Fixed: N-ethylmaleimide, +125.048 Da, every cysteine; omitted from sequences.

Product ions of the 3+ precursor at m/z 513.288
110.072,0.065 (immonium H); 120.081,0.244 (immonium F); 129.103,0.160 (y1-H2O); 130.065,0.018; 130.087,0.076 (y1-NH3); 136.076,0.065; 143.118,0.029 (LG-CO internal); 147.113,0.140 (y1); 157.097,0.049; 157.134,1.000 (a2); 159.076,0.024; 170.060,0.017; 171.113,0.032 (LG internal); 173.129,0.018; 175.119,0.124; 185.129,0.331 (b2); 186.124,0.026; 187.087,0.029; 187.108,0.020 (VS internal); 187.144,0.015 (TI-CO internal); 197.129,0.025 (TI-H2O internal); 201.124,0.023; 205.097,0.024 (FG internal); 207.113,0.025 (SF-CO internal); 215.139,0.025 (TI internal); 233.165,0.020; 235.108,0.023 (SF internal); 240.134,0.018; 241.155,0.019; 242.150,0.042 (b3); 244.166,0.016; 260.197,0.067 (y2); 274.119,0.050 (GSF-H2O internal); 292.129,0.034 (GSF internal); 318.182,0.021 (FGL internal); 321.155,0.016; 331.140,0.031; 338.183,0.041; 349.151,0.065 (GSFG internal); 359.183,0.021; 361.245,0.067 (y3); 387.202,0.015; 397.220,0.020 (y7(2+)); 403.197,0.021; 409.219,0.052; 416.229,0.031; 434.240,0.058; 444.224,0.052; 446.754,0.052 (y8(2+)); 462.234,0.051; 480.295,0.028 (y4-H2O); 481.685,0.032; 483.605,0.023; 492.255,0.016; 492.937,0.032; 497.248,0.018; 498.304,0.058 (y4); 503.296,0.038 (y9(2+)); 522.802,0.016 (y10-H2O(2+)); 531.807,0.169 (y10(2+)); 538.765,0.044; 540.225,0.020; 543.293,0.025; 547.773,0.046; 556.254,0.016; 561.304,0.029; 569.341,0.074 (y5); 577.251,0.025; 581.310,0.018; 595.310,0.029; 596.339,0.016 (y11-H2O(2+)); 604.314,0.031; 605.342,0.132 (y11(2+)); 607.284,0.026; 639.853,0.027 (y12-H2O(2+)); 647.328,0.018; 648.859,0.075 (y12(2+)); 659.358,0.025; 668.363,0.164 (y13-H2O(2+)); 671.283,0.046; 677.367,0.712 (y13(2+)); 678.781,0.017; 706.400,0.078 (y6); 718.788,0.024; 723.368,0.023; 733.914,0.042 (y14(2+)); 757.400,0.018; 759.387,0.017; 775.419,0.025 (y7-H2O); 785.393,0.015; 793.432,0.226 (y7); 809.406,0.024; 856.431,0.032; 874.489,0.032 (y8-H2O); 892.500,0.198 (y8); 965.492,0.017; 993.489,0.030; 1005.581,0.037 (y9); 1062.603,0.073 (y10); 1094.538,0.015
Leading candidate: ALGSFGLVSHAHTIK
Chance of being right: 99%
Alternative assignments: none found
PTMs: none; Molecular formula: C70H112N20O19; Share of listed intensity explained: 75%; Bond coverage: 14 of 14

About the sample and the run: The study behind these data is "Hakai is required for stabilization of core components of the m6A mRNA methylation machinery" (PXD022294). Sample source (organism): Drosophila melanogaster. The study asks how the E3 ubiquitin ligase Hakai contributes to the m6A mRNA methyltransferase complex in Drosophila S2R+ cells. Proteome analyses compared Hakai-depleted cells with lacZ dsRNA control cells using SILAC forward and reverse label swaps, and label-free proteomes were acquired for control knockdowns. Sample conditions: strain: S2R+; material: cells; genotype: control knockdown (lacZ dsRNA). Proteins were digested with trypsin. Precursors were fragmented using HCD; instrument: Q Exactive Plus.